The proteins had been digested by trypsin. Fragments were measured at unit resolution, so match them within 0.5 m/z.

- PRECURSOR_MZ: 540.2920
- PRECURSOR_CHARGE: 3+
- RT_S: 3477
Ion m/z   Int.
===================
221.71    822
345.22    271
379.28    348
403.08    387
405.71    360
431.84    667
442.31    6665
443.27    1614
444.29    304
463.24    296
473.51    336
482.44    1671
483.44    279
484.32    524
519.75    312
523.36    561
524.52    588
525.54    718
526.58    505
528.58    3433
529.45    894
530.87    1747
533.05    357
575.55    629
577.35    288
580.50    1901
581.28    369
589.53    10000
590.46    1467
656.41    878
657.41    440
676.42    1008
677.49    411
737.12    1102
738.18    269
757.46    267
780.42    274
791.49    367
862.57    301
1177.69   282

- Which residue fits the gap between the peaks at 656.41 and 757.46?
  That is a gap of 101.05, so it matches threonine (T) (residue mass 101.05).

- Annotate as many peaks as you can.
  345.22 [y(3)] | 442.31 [y(4)] | 221.71 [y(4)^2+] | 656.41 [y(6)] | 757.46 [y(7)] | 379.28 [y(7)^2+] | 577.35 [b(4)] | 676.42 [b(5)] | 791.49 [b(6)] | 862.57 [b(7)] | 431.84 [b(7)^2+] | 482.44 [b(8)^2+] | 1177.69 [b(10)] | 589.53 [b(10)^2+] | 523.36 [y(5)-H2O] | 463.24 [y(9)-H2O^2+] | 737.12 [y(13)-H2O^2+] | 530.87 [b(9)-H2O^2+] | 580.50 [b(10)-H2O^2+] | 443.27 [y(4) M+1] | 657.41 [y(6) M+1] | 677.49 [b(5) M+1]

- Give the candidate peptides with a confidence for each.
  - KWYVVDATDVPLGR, near certain

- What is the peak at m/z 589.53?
  The peak at m/z 589.53 is assigned to b(10)^2+, which represents the first 10 residues (KWYVVDATDV), charge 2+.